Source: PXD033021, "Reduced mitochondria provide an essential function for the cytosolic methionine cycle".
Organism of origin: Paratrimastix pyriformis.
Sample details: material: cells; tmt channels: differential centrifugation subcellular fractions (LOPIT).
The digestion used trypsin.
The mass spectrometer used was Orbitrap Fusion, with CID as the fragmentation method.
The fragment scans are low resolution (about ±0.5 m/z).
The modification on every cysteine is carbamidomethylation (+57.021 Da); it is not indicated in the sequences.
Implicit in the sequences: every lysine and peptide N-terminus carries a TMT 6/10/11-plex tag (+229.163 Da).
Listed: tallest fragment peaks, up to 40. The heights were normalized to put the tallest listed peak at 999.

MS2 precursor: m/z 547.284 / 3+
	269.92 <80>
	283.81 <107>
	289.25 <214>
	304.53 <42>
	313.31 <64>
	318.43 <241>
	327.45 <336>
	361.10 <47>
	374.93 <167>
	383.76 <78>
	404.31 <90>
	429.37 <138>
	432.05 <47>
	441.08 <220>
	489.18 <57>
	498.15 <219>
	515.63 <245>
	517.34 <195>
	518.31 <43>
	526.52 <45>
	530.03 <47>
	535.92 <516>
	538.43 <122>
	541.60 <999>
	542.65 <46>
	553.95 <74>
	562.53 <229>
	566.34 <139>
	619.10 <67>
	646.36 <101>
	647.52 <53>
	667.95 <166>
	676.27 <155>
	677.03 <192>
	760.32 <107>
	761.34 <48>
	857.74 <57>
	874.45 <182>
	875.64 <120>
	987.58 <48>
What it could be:
1. AQHSLNNELDGGR (99%)
Mods: only the fixed ones
Elemental formula: C64[13C]4H111N22[15N]O24
Calculated mass: 1638.8277 Da
Share of listed intensity explained: 65%
Backbone bonds with an ion: 9 of 12
Residues whose order the peaks leave open: A1-Q2, G11-R13
Assigned peaks:
* 541.60 = parent-H2O+++
* 327.45 = b4++
* 562.53 = b8++
* 441.08 = b6++
* 498.15 = b7++
* 289.25 = y3
* 517.34 = y5
* 874.45 = y8
* 676.27 = b10++
* 566.34 = b3
* 429.37 = b2
* 538.43 = a3
* 875.64 = y8 iso1
* 283.81 = b3++
* 760.32 = y7
* 646.36 = y6
* 404.31 = y4
* 383.76 = b5++
* 619.10 = b9++
* 647.52 = y6 iso1
* 761.34 = y7 iso1
* 987.58 = y9
* 518.31 = y5 iso1